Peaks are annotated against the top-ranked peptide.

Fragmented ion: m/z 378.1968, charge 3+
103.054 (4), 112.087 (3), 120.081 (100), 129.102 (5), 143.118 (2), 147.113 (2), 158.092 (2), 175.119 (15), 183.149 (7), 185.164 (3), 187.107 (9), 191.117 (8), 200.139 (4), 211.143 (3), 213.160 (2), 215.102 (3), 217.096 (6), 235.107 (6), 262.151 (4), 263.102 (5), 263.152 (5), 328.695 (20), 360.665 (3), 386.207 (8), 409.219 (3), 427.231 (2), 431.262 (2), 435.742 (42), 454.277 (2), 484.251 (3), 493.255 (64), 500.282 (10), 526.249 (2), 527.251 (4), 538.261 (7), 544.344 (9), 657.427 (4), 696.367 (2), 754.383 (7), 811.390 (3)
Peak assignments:
112.087	Imm-R-NH3
120.081	Imm-F
158.092	y(1)-NH3
175.119	y(1)
187.107	internal DV-CO
215.102	internal DV
235.107	a(2)
263.102	b(2)
328.695	y(5) 2+
386.207	y(6) 2+
427.231	y(7)-NH3 2+
435.742	y(7) 2+
484.251	y(8)-H2O 2+
493.255	y(8) 2+
500.282	y(4)
754.383	y(6)-NH3
ID: FDVDRPVER
P(correct): 99%
Modifications: none | Elemental formula: C49H77N15O16 | Calculated mass: 1131.5673 Da | Precursor mass error: +1.1 ppm | Share of listed intensity explained: 75% | Backbone bonds with an ion: 6 of 8 | From protein: Nuclear pore complex protein Nup205 (AXG93_977s1120, A0A176WBF7) | Protein positions: 941-949 | Neutral mass: 1131.569 Da | Residues whose order the peaks leave open: P6-E8

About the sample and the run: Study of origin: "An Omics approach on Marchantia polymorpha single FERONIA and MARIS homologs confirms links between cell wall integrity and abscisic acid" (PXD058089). Sample species: Marchantia polymorpha. Experimental condition: run type: fraction series; material: thallus with rhizoids; pooled conditions: Tak-1, Tak-2, Mpfer-1, Mpmri-1; extract: strong cation exchange fractionation; fraction: SCX fraction 8. Cleavage enzyme: trypsin. For these measurements the instrument was Q Exactive Plus and fragmentation was done by HCD.